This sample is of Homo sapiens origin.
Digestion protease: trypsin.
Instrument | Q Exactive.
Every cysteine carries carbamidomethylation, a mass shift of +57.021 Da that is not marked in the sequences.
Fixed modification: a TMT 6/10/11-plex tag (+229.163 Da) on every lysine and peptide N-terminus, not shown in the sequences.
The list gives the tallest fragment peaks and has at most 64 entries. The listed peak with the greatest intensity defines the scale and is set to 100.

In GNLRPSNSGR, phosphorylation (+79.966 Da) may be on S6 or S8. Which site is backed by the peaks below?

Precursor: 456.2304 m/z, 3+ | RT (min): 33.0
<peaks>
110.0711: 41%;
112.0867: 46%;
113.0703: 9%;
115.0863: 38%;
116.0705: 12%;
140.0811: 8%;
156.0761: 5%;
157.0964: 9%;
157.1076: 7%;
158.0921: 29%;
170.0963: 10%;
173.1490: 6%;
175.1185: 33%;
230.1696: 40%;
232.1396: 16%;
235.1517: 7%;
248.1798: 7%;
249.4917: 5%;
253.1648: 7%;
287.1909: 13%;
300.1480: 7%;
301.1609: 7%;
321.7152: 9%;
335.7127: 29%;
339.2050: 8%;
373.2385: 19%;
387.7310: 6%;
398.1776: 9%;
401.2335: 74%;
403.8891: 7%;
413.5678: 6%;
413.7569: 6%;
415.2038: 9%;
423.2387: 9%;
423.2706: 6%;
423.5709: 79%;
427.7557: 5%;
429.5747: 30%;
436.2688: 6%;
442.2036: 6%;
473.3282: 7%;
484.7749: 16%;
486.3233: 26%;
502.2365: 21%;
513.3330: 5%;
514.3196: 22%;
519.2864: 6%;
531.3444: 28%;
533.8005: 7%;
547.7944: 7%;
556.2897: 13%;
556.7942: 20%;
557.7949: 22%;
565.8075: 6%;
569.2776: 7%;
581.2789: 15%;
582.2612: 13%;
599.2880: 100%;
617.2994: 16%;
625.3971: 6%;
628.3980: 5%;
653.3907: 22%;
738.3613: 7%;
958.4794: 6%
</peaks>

b6++ at 427.7557 and b7++ at 484.7749: consistent with S8, not with S6. The modification is on S8: GNLRPSNS(ph)GR.

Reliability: very high, 99%
Fragment annotation: Imm-R-NH3 (112.0867), y1-H2O (157.1076), y1-NH3 (158.0921), y1 (175.1185), cleaved tag (230.1696), y2 (232.1396), b1 (287.1909), y6-H3PO4++ (300.1480), y3-H3PO4 (301.1609), b4++ (335.7127), a2 (373.2385), b2 (401.2335), y4-H3PO4 (415.2038), prec-H3PO4+++ (423.5709), b6++ (427.7557), b7++ (484.7749), a3 (486.3233), y5-H3PO4 (502.2365), b3 (514.3196), b8-H3PO4++ (519.2864), b9-H3PO4++ (547.7944), y6-H3PO4 (599.2880), b4-NH3 (653.3907)